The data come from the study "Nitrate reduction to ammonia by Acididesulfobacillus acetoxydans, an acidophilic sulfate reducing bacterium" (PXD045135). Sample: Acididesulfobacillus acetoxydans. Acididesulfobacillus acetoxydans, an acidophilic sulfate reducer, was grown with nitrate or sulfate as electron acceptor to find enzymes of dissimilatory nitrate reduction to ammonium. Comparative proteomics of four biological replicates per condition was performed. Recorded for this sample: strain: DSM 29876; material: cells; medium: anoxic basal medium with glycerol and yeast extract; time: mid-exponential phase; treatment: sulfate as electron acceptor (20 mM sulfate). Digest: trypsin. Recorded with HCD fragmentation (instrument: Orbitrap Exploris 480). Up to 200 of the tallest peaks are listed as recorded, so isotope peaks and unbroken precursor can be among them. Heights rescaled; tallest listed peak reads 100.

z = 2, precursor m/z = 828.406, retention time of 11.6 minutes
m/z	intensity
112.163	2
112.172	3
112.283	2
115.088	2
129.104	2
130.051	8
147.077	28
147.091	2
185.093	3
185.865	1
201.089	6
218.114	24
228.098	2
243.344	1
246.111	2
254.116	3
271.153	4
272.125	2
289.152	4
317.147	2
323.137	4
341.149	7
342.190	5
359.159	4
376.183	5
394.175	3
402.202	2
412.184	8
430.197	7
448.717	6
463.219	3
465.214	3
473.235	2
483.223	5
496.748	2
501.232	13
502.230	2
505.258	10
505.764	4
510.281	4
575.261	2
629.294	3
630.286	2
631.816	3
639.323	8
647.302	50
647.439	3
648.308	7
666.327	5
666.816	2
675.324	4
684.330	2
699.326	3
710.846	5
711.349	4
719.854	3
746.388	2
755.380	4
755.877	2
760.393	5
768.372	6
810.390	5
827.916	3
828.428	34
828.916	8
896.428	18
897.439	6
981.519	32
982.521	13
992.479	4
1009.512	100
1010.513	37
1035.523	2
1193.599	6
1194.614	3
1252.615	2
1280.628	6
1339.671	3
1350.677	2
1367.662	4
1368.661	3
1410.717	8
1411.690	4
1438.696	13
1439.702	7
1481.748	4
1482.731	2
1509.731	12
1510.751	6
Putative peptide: NRAPAEEQLPSSSAAQ
Estimated probability: 99%
Mods: none; Chemical formula: C67H110N22O27; Calculated mass: 1654.7911 Da; Intensity explained: 77%; Protein's organism: Acididesulfobacillus acetoxydans; Measured neutral mass: 1654.797 Da
What each peak is: 130.051 is y1-NH3, 147.077 is y1, 185.093 is PS internal, 201.089 is y2-NH3, 218.114 is y2, 228.098 is SSA-H2O internal, 246.111 is SSA internal, 271.153 is b2, 272.125 is y3-NH3, 289.152 is y3, 317.147 is SSAA internal, 342.190 is b3, 359.159 is y4-NH3, 376.183 is y4, 430.197 is PSSSA internal, 448.717 is b8^2+, 463.219 is y5, 496.748 is b9-NH3^2+, 501.232 is PSSSAA internal, 505.258 is b9^2+, 505.764 is b9^2+ 13C, 510.281 is b5, 629.294 is y7-H2O, 631.816 is b12-H2O^2+, 639.323 is b6, 647.302 is y7, 648.308 is y7 13C, 675.324 is b13-H2O^2+, 684.330 is b13^2+, 710.846 is b14-H2O^2+, 711.349 is b14-H2O^2+ 13C, 719.854 is b14^2+, 755.380 is b15^2+, 755.877 is b15^2+ 13C, 760.393 is y8, 768.372 is b7, 896.428 is b8, 897.439 is b8 13C, 981.519 is a9, 982.521 is a9 13C, 992.479 is b9-NH3, 1009.512 is b9, 1010.513 is b9 13C, 1193.599 is b11, 1280.628 is b12, 1339.671 is a13, 1367.662 is b13, 1368.661 is b13 13C, 1438.696 is b14, 1439.702 is b14 13C, 1481.748 is a15, 1509.731 is b15